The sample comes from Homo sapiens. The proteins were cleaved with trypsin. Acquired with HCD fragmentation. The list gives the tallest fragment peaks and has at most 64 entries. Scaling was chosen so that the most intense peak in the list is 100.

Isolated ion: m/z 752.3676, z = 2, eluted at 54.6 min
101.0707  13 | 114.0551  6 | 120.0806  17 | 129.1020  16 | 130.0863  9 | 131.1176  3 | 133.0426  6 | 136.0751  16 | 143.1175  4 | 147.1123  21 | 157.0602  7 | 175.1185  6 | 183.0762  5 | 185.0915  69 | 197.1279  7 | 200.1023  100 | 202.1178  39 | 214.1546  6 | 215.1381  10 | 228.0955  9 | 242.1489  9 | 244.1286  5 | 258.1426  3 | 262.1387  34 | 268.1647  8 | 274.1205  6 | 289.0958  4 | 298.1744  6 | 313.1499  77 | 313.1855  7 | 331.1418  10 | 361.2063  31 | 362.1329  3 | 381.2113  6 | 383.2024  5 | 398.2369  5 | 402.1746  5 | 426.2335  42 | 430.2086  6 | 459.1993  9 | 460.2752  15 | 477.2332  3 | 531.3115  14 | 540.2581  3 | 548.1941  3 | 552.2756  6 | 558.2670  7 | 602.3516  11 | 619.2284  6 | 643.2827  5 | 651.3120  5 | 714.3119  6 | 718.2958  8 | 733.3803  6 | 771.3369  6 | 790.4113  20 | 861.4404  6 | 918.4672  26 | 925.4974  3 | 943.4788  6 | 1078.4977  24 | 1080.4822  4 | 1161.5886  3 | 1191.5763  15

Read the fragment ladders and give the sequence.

Taking the precursor at m/z 752.3676 with its charge of 2+, we get a neutral mass of 1502.721 Da.

y ladder, starting at 19.018 for water plus a proton, read from the C-terminus:
y1 147.1123: +128.0945 = K
y2 262.1387: +115.0264 = D
y3 361.2063: +99.0676 = V
y4 460.2752: +99.0689 = V
y5 531.3115: +71.0363 = A
y6 602.3516: +71.0401 = A
y7 733.3803: +131.0287 = M
y8 790.4113: +57.0310 = G
y9 861.4404: +71.0291 = A
y10 918.4672: +57.0268 = G
y11 1078.4977: +160.0305 = C(+57.02)
y12 1191.5763: +113.0786 = L/I
From the last y ion to the intact peptide (MH+): 312.15 = an unassigned stretch

Reading the b ions from the N-terminus, with a proton (1.007) as the start:
b1 114.0551: +113.0478 = A with the terminal +42.01
b2 185.0915: +71.0364 = A
b3 313.1499: +128.0584 = Q
b4 426.2335: +113.0836 = L/I
b6 643.2827: +217.0492 = a gap consistent with C(+57.02) + G
b ion 771.3369: +128.0542 = a gap consistent with Q, or A + G

[+42.0106]-AAQLC[+57.0215]GAGMAAVVDK is the matched peptide, and its calculated mass is 1502.722 Da. Note that the steps do not separate L from I.

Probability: 99%
Peak identities:
- int AQ, 200.1023
- b3, 313.1499
- b2, 185.0915
- b4, 426.2335
- y2, 262.1387
- y3, 361.2063
- y10, 918.4672
- y11, 1078.4977
- y1, 147.1123
- y8, 790.4113
- y1-H2O, 129.1020
- y4, 460.2752
- y12, 1191.5763
- y5, 531.3115
- imm Q, 101.0707
- y6, 602.3516
- int LC[+57.0215]G, 331.1418
- int QL, 242.1489
- int QLC[+57.0215]G, 459.1993
- y1-NH3, 130.0863
- int AQL, 313.1855
- int QL-CO, 214.1546
- b8, 771.3369
- b1, 114.0551
- int LC[+57.0215], 274.1205
- imm C(cam), 133.0426
- y9, 861.4404
- y7, 733.3803
- y13-H2O++, 651.3120
- y2-H2O, 244.1286
- a4, 398.2369
- b6, 643.2827
- int C[+57.0215]GA, 289.0958